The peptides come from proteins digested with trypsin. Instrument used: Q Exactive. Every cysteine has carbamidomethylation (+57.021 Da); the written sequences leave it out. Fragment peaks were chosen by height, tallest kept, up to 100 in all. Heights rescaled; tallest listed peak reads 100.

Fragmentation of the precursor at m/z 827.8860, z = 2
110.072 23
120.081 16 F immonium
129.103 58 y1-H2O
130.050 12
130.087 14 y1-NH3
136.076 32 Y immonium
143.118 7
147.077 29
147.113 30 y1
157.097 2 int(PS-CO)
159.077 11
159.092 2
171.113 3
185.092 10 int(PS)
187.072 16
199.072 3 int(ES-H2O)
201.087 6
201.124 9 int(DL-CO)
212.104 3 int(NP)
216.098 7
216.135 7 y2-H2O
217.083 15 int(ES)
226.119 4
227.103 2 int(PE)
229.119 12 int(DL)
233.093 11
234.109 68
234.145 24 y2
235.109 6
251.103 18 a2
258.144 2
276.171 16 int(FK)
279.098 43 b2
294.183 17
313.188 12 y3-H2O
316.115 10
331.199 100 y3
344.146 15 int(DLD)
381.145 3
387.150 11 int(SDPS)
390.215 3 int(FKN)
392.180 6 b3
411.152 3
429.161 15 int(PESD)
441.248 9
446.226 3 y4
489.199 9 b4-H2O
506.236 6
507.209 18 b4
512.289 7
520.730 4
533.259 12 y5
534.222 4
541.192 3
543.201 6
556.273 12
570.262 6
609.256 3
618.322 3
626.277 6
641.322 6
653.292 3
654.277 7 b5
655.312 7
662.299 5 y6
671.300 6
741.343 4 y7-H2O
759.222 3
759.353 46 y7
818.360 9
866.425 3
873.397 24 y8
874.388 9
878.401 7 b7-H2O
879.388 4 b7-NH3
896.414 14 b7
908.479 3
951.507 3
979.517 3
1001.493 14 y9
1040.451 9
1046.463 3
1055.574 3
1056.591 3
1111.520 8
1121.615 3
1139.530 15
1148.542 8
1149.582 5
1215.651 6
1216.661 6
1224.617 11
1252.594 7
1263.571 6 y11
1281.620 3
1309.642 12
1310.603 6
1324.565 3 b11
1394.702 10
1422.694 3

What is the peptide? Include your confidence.
YDLDFKNPESDPSK - firm

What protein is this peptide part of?
Enolase (emp-7, Q7RV85), residues 260 to 273.

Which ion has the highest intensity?
The m/z 331.199 peak is y3, meaning the last 3 residues (PSK), charge 1+.